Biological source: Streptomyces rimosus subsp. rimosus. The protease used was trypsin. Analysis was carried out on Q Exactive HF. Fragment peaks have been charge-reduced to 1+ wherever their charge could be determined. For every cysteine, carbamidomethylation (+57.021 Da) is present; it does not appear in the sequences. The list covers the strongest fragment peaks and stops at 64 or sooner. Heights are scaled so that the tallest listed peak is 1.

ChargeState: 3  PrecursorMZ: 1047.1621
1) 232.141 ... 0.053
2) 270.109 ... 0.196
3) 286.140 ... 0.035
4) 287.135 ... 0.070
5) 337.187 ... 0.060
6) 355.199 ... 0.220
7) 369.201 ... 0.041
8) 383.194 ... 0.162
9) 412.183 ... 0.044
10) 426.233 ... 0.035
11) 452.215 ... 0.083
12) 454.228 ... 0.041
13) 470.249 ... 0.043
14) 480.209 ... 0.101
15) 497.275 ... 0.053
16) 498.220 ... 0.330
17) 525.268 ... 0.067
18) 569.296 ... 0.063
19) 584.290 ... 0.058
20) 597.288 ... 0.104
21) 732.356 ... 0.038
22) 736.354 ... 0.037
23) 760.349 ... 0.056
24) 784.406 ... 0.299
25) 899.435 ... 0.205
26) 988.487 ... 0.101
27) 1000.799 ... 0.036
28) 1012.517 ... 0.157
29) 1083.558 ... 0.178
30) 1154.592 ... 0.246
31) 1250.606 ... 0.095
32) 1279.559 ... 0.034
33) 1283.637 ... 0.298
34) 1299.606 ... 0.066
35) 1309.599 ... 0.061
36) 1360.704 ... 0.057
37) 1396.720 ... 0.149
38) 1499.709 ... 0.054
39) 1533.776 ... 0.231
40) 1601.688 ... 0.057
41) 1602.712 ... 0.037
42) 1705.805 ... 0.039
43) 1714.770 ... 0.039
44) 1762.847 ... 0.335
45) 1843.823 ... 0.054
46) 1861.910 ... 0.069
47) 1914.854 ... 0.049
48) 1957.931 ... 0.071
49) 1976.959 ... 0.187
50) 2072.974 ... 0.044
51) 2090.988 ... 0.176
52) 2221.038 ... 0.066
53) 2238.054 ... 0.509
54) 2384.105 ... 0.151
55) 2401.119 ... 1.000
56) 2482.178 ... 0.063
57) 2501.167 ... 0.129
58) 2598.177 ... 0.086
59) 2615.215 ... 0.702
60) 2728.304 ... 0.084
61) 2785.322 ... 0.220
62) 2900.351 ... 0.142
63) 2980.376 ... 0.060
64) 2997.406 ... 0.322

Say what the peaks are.
232.141 [y2] | 369.201 [y3] | 470.249 [y4] | 584.290 [y5] | 784.406 [y7] | 899.435 [y8] | 1012.517 [y9] | 1083.558 [y10] | 1154.592 [y11] | 1283.637 [y12] | 1396.720 [y13] | 1533.776 [y14] | 1762.847 [y17] | 1861.910 [y18] | 988.487 [y19^2+] | 2090.988 [y20] | 2238.054 [y21] | 2401.119 [y22] | 1250.606 [y23^2+] | 2615.215 [y24] | 2728.304 [y25] | 2785.322 [y26] | 2900.351 [y27] | 2997.406 [y28] | 412.183 [b5] | 525.268 [b6] | 2072.974 [y20-H2O] | 2221.038 [y21-NH3] | 2384.105 [y22-NH3] | 2482.178 [y23-H2O] | 2598.177 [y24-NH3] | 1299.606 [y24-NH3^2+] | 2980.376 [y28-NH3] | 497.275 [a6] | 270.109 [int PDG] | 286.140 [int DGI] | 383.194 [int PDGI] | 498.220 [int PDGID] | 597.288 [int PDGIDV]

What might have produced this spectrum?
AAPDGIDVYFDNVGGDHLEAAIDSLNTHGR - 99%

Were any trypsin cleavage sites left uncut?
None were missed.

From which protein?
NADP-dependent oxidoreductase YfmJ (yfmJ3, A0ABY3Z913), residues 216 to 245.

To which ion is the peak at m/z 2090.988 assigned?
Peak at m/z 2090.988, assigned y20: the last 20 residues (DNVGGDHLEAAIDSLNTHGR), charge 1+.